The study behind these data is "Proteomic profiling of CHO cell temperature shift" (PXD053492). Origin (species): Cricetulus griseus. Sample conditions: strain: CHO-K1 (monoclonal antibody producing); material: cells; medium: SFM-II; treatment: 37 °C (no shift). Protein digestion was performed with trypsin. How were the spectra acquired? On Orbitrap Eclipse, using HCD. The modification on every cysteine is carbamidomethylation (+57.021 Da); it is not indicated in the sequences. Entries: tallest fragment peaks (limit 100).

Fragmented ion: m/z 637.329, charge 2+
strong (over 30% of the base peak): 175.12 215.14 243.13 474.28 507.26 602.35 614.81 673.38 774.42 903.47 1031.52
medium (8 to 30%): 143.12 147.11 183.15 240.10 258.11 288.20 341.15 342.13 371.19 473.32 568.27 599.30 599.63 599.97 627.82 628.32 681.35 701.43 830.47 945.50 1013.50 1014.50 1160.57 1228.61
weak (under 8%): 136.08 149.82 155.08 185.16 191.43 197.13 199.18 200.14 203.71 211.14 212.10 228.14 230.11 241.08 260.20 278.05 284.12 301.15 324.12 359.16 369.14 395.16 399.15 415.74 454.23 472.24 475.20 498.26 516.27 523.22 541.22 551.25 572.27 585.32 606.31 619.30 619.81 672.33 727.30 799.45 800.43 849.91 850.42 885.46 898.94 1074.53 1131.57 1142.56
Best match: LEQETAQWLR
Assignment confidence: high, 99%
PTMs: none
Formula: C56H88N16O18
Monoisotopic mass: 1272.6463 Da
Matched intensity: 67%
Protein: Phosphoglucomutase-2 (Pgm2, G3IFE7)
Protein positions: 23-32
Taxon: Cricetulus griseus
Measured neutral mass: 1272.643 Da
Marked peaks: 175.12 [y1]; 215.14 [a2]; 230.11 [int. EQ-CO]; 240.10 [int. EQ-H2O]; 243.13 [b2]; 258.11 [int. EQ]; 288.20 [y2]; 301.15 [int. TAQ]; 341.15 [int. QET-H2O]; 359.16 [int. QET]; 371.19 [b3]; 474.28 [y3]; 507.26 [y8-H2O++]; 516.27 [y8++]; 572.27 [y9-NH3++]; 585.32 [y4-NH3]; 602.35 [y4]; 628.32 [prec-H2O++]; 673.38 [y5]; 774.42 [y6]; 885.46 [y7-H2O]; 903.47 [y7]; 1013.50 [y8-H2O]; 1014.50 [y8-NH3]; 1031.52 [y8]; 1142.56 [y9-H2O]; 1160.57 [y9]